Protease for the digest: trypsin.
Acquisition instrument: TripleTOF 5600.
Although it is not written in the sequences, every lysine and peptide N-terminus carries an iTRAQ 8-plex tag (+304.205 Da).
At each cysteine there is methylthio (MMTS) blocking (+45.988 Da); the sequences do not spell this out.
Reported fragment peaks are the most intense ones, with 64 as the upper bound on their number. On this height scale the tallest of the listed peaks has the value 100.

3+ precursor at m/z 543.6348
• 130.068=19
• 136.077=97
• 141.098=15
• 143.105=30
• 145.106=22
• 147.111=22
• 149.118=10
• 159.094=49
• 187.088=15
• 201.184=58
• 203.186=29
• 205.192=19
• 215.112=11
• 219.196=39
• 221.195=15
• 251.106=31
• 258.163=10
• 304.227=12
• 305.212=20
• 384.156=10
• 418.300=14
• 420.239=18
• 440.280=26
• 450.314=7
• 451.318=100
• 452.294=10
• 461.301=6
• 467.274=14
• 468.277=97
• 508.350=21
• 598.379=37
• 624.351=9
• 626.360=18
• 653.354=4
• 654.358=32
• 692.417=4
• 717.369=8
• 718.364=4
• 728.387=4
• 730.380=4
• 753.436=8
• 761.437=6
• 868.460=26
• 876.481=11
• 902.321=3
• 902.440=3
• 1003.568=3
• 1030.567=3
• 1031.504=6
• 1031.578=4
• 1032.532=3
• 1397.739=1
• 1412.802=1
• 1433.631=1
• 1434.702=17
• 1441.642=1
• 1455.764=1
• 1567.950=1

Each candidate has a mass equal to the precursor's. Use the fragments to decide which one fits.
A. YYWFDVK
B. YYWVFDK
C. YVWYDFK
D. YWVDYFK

D; YWVDYFK. Counting the matched b and y ions gives 2 for A, 2 for B, 6 for C and 9 for D.

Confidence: 0.99
Peaks accounted for:
- imm Y, 136.077
- imm W, 159.094
- cleaved tag, 305.212
- a(1)+, 440.280
- y(1)+, 451.318
- b(1)+, 468.277
- y(2)+, 598.379
- a(2)+, 626.360
- b(2)+, 654.358
- b(3)+, 753.436
- y(3)+, 761.437
- b(4)+, 868.460
- y(4)+, 876.481
- b(5)+, 1031.504